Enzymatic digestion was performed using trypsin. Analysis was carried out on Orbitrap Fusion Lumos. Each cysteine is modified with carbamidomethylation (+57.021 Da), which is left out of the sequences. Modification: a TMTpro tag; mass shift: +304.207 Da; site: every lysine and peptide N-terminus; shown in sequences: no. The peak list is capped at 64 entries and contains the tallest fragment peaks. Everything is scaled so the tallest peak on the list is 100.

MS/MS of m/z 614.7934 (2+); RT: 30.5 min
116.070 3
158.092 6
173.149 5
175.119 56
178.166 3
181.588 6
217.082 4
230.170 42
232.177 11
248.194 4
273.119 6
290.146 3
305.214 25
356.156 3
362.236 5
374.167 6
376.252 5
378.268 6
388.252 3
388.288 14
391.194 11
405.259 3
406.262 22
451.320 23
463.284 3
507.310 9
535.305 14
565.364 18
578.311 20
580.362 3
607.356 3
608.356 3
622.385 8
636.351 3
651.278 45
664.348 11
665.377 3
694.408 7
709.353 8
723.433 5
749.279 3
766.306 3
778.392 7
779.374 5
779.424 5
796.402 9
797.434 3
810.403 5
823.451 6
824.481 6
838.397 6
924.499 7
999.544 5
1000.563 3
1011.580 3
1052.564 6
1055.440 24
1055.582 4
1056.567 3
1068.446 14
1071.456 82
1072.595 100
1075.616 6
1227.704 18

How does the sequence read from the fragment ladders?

The precursor at m/z 614.7934 with charge 2+ has a neutral mass of 1227.572 Da.

y series, read from the C-terminus, beginning at water plus a proton (19.018):
y1 175.119: +156.101 = R
y2 290.146: +115.027 = D
y3 391.194: +101.048 = T
y5 651.278: +260.084 = possibly E + M (order not shown)
y6 766.306: +115.028 = D
Subtract the last y ion from the whole peptide (MH+): 462.27 = possibly A + S, or G + T, after taking off the terminal +304.21 (order not shown)

b-ion ladder, read starting at the N-terminus, from a single proton (1.007):
b1 376.252: +375.245 = A with the terminal +304.21
b2 463.284: +87.032 = S
b3 578.311: +115.027 = D
b4 709.353: +131.042 = M
b5 838.397: +129.044 = E
Subtract the last b ion from the whole peptide (MH+, less water): 372.17 = possibly W + W

Result: ASDMETDR, 1227.573 Da (calculated).

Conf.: confident
Peak annotations: 175.119 y1, 290.146 y2, 391.194 y3, 651.278 y5, 766.306 y6, 376.252 b1, 463.284 b2, 578.311 b3, 709.353 b4, 838.397 b5, 158.092 y1-NH3, 273.119 y2-NH3, 374.167 y3-NH3, 749.279 y6-NH3, 810.403 a5, 305.214 cleaved tag